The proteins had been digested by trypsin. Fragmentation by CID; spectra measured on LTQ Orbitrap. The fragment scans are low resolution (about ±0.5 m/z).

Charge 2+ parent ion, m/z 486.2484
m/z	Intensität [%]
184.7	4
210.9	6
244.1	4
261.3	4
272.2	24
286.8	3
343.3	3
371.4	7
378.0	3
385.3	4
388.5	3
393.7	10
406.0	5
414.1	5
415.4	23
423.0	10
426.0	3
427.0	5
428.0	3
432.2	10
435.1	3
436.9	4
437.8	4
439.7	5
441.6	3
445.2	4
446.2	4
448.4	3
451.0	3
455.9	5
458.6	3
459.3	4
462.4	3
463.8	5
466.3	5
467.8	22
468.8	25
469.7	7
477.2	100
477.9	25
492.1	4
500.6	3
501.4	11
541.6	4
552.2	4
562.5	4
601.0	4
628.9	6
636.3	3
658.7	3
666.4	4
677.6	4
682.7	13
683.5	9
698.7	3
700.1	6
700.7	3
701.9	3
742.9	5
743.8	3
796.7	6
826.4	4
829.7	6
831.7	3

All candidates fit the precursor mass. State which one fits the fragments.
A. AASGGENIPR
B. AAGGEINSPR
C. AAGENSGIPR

Option A.

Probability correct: 0.95
Fragment ions: 272.2 = y2 | 385.3 = y3 | 415.4 = y8²⁺ | 477.2 = precursor-H2O²⁺